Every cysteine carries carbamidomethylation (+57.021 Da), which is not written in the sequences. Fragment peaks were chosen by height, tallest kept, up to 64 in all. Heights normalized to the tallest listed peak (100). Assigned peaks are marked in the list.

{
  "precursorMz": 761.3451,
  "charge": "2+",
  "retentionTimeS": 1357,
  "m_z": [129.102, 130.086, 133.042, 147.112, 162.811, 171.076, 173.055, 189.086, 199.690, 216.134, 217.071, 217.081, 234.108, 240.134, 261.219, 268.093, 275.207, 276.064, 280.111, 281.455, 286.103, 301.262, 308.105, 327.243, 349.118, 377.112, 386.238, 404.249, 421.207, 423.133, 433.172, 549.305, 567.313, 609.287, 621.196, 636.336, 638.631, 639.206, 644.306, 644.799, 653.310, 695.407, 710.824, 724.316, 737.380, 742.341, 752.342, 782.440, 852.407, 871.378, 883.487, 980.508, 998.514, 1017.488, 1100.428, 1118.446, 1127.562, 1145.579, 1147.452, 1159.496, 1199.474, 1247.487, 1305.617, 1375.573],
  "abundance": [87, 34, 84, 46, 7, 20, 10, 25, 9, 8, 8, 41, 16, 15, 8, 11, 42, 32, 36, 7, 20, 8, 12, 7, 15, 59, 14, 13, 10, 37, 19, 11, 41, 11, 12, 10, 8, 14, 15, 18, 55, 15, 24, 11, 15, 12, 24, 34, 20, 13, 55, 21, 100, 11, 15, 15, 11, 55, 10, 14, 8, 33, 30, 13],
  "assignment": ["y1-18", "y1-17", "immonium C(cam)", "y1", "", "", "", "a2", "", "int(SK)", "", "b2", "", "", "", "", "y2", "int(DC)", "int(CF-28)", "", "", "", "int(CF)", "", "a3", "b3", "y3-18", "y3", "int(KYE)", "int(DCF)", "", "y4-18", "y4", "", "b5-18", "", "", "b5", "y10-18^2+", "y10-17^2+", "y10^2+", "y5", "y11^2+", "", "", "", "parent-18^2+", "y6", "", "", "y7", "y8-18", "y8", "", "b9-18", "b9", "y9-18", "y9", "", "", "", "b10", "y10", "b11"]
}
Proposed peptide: TDCFDTSKYEKK
ID confidence: 0.99
Modifications: only the fixed ones
Theoretical neutral mass: 1520.6817 Da
Precursor mass error: -4.0 ppm
Cleavages seen: 11 of 11
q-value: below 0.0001
Taxon: Flavobacterium johnsoniae
Stretches of unproven order: none

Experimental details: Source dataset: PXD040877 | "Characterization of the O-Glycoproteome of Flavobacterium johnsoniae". The sample originates from Flavobacterium johnsoniae UW101. Sample details: strain: UW101; extract: SDS-PAGE gel bands, trypsin digest. Proteins were proteolysed with trypsin. Recorded on Orbitrap Fusion Lumos.